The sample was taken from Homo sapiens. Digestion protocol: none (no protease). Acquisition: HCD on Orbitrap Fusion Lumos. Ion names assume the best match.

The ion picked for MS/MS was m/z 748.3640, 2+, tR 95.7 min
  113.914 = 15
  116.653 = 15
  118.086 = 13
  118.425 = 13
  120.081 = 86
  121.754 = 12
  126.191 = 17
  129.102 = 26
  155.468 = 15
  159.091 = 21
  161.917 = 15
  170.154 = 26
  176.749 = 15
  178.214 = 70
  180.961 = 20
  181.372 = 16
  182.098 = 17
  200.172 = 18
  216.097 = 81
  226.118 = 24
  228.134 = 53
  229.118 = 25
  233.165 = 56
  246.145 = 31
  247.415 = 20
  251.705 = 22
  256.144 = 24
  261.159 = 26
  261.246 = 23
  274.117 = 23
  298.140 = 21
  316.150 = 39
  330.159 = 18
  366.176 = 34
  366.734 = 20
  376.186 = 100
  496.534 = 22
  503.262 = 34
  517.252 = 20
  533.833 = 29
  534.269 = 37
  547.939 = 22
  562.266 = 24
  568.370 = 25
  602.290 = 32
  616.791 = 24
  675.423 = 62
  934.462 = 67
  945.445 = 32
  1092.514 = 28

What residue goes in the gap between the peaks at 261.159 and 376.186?
The match is aspartate (D): gap 115.027, residue mass 115.027.

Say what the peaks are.
118.086 (y1) | 120.081 (imm. F) | 159.091 (imm. W) | 228.134 (y2-H2O) | 229.118 (y2-NH3) | 233.165 (a2) | 246.145 (y2) | 261.159 (b2) | 316.150 (y3-NH3) | 376.186 (b3) | 534.269 (a4) | 562.266 (b4) | 602.290 (int(PQGTFA)) | 934.462 (y9) | 945.445 (b8) | 1092.514 (b9)

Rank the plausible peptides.
FLDWPQGTFASQV (0.99)

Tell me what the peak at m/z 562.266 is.
The m/z 562.266 peak is b4, meaning the first 4 residues (FLDW), charge 1+.

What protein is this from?
Electron transfer flavoprotein subunit beta (ETFB, P38117), residues 141 to 153.

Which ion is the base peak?
The signal at m/z 376.186 is annotated b3: the first 3 residues (FLD), charge 1+.